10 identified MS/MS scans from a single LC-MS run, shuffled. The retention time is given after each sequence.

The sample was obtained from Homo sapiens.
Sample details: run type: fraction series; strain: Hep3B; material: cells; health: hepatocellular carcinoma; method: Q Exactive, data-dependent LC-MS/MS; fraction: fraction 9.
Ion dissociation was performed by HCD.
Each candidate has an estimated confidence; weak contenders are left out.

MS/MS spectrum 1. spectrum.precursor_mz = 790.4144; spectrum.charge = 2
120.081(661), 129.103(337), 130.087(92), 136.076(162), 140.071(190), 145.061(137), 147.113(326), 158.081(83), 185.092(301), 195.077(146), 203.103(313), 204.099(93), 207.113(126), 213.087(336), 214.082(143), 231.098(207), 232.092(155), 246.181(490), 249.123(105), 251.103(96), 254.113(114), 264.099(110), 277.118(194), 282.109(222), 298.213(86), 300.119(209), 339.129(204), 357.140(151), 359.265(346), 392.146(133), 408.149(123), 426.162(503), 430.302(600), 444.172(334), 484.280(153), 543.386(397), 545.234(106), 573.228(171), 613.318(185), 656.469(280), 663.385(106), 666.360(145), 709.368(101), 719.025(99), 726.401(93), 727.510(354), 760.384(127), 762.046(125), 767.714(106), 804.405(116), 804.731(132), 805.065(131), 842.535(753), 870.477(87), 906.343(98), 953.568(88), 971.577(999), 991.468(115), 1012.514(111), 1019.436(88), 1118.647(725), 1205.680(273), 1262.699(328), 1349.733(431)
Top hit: ETSGSFEDALLAIVK
Posterior probability: 99%
Fragment matches:
* 147.113 = y1
* 246.181 = y2
* 359.265 = y3
* 430.302 = y4
* 543.386 = y5
* 656.469 = y6
* 727.510 = y7
* 842.535 = y8
* 971.577 = y9
* 1118.647 = y10
* 1205.680 = y11
* 1262.699 = y12
* 1349.733 = y13
* 231.098 = b2
* 129.103 = y1-H2O
* 130.087 = y1-NH3
* 953.568 = y9-H2O
* 666.360 = y13-H2O^2
* 213.087 = b2-H2O
* 300.119 = b3-H2O
* 357.140 = b4-H2O
* 444.172 = b5-H2O
* 906.343 = b9-H2O
* 1019.436 = b10-H2O
* 203.103 = a2
* 145.061 = SG internal
* 214.082 = SGS-H2O internal
* 232.092 = SGS internal
* 249.123 = FE-CO internal
* 277.118 = FE internal
* 298.213 = ALL internal
* 392.146 = FED internal
* 120.081 = imm F
tR = 51.4 min

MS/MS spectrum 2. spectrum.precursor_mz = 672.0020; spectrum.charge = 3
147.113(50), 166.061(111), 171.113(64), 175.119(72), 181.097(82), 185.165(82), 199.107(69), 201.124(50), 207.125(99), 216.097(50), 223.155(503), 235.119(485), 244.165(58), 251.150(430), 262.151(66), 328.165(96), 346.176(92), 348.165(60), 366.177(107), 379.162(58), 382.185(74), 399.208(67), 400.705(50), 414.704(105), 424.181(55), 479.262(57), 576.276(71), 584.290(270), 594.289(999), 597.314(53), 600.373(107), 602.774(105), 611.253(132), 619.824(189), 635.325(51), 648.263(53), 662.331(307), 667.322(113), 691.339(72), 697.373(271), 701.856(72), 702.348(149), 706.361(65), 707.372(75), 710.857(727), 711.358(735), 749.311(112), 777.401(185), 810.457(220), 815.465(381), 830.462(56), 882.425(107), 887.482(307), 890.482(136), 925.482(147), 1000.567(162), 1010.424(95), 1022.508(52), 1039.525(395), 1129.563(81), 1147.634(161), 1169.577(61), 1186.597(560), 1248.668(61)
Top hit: HIDLDPHFNDILGQHSR
Posterior probability: 99%
Fragment matches:
* 175.119 = y1
* 262.151 = y2
* 399.208 = y3
* 584.290 = y5
* 697.373 = y6
* 810.457 = y7
* 925.482 = y8
* 1039.525 = y9
* 1186.597 = y10
* 662.331 = y11^2
* 710.857 = y12^2
* 882.425 = y15^2
* 251.150 = b2
* 366.177 = b3
* 479.262 = b4
* 594.289 = b5
* 691.339 = b6
* 346.176 = b6^2
* 414.704 = b7^2
* 602.774 = b10^2
* 382.185 = y3-NH3
* 1022.508 = y9-NH3
* 1169.577 = y10-NH3
* 701.856 = y12-H2O^2
* 702.348 = y12-NH3^2
* 348.165 = b3-H2O
* 576.276 = b5-H2O
* 223.155 = a2
* 171.113 = LG internal
* 207.125 = PH-CO internal
* 235.119 = PH internal
* 611.253 = PHFND internal
* 711.358 = y12^2 M+1
tR = 31.8 min

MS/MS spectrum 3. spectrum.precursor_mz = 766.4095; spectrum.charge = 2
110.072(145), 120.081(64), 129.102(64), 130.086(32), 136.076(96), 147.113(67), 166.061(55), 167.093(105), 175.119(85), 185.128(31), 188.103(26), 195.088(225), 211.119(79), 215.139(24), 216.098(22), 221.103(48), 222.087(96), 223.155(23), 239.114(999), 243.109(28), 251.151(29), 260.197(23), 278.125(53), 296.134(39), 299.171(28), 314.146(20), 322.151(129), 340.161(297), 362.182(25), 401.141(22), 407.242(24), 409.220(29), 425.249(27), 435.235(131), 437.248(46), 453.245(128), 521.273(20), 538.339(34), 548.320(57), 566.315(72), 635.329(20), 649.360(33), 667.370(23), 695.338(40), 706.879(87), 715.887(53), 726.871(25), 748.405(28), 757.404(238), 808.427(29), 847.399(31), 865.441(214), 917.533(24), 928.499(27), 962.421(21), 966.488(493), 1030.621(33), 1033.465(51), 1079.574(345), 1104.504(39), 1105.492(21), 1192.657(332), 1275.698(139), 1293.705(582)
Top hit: THTLITGLEEYVR
Posterior probability: 99%
Fragment matches:
* 175.119 = y1
* 437.248 = y3
* 695.338 = y5
* 808.427 = y6
* 865.441 = y7
* 966.488 = y8
* 1079.574 = y9
* 1192.657 = y10
* 1293.705 = y11
* 715.887 = y12^2
* 239.114 = b2
* 340.161 = b3
* 453.245 = b4
* 667.370 = b6
* 1275.698 = y11-H2O
* 706.879 = y12-H2O^2
* 221.103 = b2-H2O
* 322.151 = b3-H2O
* 435.235 = b4-H2O
* 548.320 = b5-H2O
* 649.360 = b6-H2O
* 211.119 = a2
* 425.249 = a4
* 757.404 = precursor-H2O^2
* 215.139 = TL internal
* 110.072 = imm H
* 136.076 = imm Y
tR = 36.5 min

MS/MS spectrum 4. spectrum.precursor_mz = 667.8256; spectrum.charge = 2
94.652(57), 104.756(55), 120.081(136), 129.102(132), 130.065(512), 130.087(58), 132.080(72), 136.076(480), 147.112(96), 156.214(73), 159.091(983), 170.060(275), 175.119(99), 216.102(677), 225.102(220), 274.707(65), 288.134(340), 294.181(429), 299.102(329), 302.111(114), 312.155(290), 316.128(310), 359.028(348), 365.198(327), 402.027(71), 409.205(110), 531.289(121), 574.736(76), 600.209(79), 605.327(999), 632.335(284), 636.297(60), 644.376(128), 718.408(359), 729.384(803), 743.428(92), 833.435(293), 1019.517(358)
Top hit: WEWDIPVDFK
Posterior probability: 99%
Fragment matches:
* 147.112 = y1
* 294.181 = y2
* 409.205 = y3
* 605.327 = y5
* 718.408 = y6
* 833.435 = y7
* 1019.517 = y8
* 316.128 = b2
* 129.102 = y1-H2O
* 130.087 = y1-NH3
* 288.134 = a2
* 302.111 = WD internal
* 312.155 = PVD internal
* 120.081 = imm F
* 159.091 = imm W
tR = 48.2 min

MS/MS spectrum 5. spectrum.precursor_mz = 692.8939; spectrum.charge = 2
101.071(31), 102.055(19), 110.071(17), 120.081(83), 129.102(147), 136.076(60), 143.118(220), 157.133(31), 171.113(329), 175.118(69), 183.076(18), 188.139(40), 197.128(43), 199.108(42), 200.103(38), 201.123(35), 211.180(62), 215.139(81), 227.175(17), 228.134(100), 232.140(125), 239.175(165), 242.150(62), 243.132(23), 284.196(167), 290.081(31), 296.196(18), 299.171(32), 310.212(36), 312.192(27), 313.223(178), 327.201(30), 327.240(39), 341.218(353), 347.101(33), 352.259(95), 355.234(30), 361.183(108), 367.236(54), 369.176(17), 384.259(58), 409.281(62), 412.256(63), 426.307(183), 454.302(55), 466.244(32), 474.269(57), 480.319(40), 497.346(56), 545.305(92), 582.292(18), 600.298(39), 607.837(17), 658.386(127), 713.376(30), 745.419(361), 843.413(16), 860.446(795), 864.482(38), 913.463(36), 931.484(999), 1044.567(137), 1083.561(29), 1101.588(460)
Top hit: GLLGLAN[+0.9840]SLAIEGR
Posterior probability: 99%
Fragment matches:
* 175.118 = y1
* 232.140 = y2
* 361.183 = y3
* 474.269 = y4
* 545.305 = y5
* 658.386 = y6
* 745.419 = y7
* 860.446 = y8
* 931.484 = y9
* 466.244 = y9^2
* 1044.567 = y10
* 1101.588 = y11
* 607.837 = y12^2
* 171.113 = b2
* 284.196 = b3
* 341.218 = b4
* 454.302 = b5
* 843.413 = y8-NH3
* 143.118 = a2
* 313.223 = a4
* 426.307 = a5
* 201.123 = SL internal
* 215.139 = IE-CO internal
* 227.175 = LL internal
* 242.150 = GLA internal
* 243.132 = IE internal
* 355.234 = LGLA internal
* 102.055 = imm E
tR = 40.9 min

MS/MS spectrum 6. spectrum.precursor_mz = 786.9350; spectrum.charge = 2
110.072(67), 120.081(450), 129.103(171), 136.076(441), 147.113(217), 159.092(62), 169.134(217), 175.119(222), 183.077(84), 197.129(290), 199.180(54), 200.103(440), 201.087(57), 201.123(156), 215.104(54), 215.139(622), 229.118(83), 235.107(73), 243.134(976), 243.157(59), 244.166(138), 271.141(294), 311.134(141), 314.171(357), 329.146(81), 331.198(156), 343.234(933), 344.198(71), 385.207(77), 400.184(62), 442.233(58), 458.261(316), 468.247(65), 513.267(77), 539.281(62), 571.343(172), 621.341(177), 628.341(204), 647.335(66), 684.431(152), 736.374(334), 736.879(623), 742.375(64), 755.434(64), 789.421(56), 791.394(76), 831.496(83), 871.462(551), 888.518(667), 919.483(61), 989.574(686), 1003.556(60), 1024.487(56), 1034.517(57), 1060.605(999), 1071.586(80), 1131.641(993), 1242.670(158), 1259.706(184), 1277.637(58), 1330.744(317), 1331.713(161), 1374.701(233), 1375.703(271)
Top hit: LEAQAATGFLLDPVK
Posterior probability: 99%
Fragment matches:
* 147.113 = y1
* 343.234 = y3
* 458.261 = y4
* 571.343 = y5
* 684.431 = y6
* 831.496 = y7
* 888.518 = y8
* 989.574 = y9
* 1060.605 = y10
* 1131.641 = y11
* 1259.706 = y12
* 1330.744 = y13
* 243.134 = b2
* 314.171 = b3
* 442.233 = b4
* 513.267 = b5
* 742.375 = b8
* 129.103 = y1-H2O
* 1242.670 = y12-NH3
* 621.341 = y12-H2O^2
* 215.139 = a2
* 169.134 = PV-CO internal
* 183.077 = EA-H2O internal
* 197.129 = PV internal
* 200.103 = AQ internal
* 201.087 = EA internal
* 201.123 = LD-CO internal
* 229.118 = LD internal
* 271.141 = AQA internal
* 311.134 = EAQ-H2O internal
* 329.146 = EAQ internal
* 400.184 = EAQA internal
* 120.081 = imm F
tR = 39.9 min

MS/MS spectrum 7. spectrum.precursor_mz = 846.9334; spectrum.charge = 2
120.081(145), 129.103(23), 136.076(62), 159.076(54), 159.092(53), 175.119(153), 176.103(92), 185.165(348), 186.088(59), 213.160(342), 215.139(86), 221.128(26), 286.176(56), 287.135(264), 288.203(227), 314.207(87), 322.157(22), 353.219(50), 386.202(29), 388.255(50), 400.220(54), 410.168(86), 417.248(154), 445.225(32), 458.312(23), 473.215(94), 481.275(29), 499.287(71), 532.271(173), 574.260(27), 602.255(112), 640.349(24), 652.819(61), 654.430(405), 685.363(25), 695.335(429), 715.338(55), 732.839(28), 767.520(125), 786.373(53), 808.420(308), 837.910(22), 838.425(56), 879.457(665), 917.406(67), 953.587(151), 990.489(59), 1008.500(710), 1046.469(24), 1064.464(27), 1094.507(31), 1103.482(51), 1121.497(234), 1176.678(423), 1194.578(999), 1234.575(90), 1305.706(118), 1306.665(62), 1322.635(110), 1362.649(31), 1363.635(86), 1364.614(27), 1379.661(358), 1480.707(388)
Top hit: VLTGQWEALYDEIR
Posterior probability: 99%
Fragment matches:
* 175.119 = y1
* 288.203 = y2
* 417.248 = y3
* 532.271 = y4
* 695.335 = y5
* 808.420 = y6
* 879.457 = y7
* 1008.500 = y8
* 1194.578 = y9
* 1322.635 = y10
* 1379.661 = y11
* 1480.707 = y12
* 213.160 = b2
* 314.207 = b3
* 499.287 = b5
* 685.363 = b6
* 400.220 = y3-NH3
* 990.489 = y8-H2O
* 652.819 = y10-H2O^2
* 353.219 = b4-H2O
* 481.275 = b5-H2O
* 185.165 = a2
* 838.425 = precursor-NH3^2
* 159.076 = TG internal
* 186.088 = GQ internal
* 215.139 = LT internal
* 287.135 = TGQ internal
* 473.215 = TGQW internal
* 136.076 = imm Y
* 159.092 = imm W
tR = 45.0 min

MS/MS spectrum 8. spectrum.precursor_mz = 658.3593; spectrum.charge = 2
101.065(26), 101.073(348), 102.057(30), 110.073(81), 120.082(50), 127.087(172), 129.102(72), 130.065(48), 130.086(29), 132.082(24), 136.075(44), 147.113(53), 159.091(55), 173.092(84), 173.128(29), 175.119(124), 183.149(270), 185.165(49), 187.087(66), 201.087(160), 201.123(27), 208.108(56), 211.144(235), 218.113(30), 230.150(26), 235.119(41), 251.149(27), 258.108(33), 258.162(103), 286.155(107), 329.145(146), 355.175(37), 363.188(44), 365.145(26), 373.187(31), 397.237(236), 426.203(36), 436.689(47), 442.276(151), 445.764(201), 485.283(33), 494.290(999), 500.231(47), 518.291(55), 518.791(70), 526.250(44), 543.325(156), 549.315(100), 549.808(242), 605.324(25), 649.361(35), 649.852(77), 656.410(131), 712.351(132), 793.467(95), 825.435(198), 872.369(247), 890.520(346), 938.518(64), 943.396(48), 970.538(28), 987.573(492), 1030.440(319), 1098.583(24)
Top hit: AEQPPHLTPGIR
Posterior probability: 99%
Fragment matches:
* 175.119 = y1
* 442.276 = y4
* 543.325 = y5
* 656.410 = y6
* 793.467 = y7
* 397.237 = y7^2
* 890.520 = y8
* 445.764 = y8^2
* 987.573 = y9
* 494.290 = y9^2
* 201.087 = b2
* 329.145 = b3
* 426.203 = b4
* 970.538 = y9-NH3
* 485.283 = y9-H2O^2
* 549.315 = y10-H2O^2
* 549.808 = y10-NH3^2
* 173.092 = a2
* 649.852 = precursor-NH3^2
* 235.119 = PH internal
* 251.149 = HL internal
* 258.108 = EQ internal
* 110.073 = imm H
tR = 26.5 min

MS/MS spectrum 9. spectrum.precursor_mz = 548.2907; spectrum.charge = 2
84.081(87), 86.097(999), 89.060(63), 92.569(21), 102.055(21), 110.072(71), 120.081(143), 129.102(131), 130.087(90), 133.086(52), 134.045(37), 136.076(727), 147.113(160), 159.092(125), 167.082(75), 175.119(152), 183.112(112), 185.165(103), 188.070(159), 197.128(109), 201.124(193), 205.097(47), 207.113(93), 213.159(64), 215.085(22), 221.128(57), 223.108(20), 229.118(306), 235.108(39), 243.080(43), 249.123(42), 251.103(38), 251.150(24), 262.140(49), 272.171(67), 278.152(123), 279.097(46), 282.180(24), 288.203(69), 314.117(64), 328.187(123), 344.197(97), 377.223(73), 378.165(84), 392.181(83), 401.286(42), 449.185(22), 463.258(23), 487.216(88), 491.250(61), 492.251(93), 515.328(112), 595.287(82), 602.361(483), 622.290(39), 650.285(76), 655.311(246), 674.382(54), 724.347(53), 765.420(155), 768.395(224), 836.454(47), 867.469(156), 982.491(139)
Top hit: LDVLYDVMK
Posterior probability: 99%
Fragment matches:
* 147.113 = y1
* 278.152 = y2
* 377.223 = y3
* 492.251 = y4
* 655.311 = y5
* 768.395 = y6
* 867.469 = y7
* 982.491 = y8
* 229.118 = b2
* 328.187 = b3
* 129.102 = y1-H2O
* 130.087 = y1-NH3
* 201.124 = a2
* 185.165 = VL-CO internal
* 213.159 = VL internal
* 251.103 = YD-CO internal
* 279.097 = YD internal
* 378.165 = YDV internal
* 392.181 = LYD internal
* 491.250 = DVLY internal
* 84.081 = imm K-NH3
* 86.097 = imm L/I
* 136.076 = imm Y
tR = 38.3 min

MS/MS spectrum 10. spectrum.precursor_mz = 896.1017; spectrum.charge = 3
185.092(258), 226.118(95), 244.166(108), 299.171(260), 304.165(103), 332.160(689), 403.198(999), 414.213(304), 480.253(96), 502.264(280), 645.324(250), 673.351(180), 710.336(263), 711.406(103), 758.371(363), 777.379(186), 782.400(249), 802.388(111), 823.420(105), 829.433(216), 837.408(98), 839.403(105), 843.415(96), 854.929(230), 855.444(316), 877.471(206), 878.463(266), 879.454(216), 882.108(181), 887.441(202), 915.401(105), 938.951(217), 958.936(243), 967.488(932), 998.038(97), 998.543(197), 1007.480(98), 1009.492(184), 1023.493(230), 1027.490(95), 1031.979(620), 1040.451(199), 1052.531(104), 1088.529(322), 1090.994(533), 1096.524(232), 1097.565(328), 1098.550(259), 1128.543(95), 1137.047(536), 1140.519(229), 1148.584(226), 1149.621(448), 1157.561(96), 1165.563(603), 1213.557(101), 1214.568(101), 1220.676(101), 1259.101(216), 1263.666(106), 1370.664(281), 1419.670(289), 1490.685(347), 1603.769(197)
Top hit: AVWGPLGEC[+57.0215]IIAGHESGELNQYSAK
Posterior probability: 99%
Fragment matches:
* 823.420 = y7
* 1009.492 = y9
* 1096.524 = y10
* 1490.685 = y14
* 1603.769 = y15
* 802.388 = y15^2
* 938.951 = y17^2
* 1031.979 = y19^2
* 1088.529 = y20^2
* 1137.047 = y21^2
* 1165.563 = y22^2
* 414.213 = b4
* 839.403 = b16^2
* 1128.543 = y21-NH3^2
tR = 38.9 min